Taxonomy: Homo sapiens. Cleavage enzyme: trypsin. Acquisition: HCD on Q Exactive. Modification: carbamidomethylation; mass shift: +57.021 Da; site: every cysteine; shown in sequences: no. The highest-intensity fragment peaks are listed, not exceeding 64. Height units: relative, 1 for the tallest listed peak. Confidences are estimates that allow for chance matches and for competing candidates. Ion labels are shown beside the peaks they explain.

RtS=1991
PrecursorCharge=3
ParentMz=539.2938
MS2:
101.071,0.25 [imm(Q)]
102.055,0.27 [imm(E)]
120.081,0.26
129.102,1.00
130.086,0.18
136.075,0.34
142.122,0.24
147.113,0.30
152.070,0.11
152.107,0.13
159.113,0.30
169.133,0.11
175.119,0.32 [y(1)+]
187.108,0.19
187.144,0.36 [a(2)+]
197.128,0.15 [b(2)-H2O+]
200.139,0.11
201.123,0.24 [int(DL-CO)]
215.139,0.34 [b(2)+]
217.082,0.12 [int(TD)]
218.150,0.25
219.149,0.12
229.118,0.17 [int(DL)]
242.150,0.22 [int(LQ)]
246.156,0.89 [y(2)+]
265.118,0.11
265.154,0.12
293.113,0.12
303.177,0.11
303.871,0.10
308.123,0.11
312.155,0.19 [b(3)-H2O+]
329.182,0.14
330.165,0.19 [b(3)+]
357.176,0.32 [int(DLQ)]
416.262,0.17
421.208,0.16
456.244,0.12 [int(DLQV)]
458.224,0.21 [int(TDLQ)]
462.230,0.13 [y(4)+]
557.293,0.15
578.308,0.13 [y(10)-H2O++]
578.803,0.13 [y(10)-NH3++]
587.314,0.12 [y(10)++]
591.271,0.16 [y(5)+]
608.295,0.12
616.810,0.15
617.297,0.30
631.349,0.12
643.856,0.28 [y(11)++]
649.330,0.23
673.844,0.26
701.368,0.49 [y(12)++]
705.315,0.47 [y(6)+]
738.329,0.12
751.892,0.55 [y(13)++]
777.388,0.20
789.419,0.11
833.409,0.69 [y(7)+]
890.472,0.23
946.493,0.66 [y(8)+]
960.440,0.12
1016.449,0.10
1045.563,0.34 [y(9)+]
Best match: LTDLQVIKNETDAR
Match confidence: secure
Not ruled out: n/a
Molecular formula: C68H118N20O25
Monoisotopic mass: 1614.8577 Da
Share of listed intensity explained: 55%
Cleavages seen: 12 of 13
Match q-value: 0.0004
Species: Homo sapiens
Precursor neutral mass: 1614.860 Da
Residues whose order the peaks leave open: T11-D12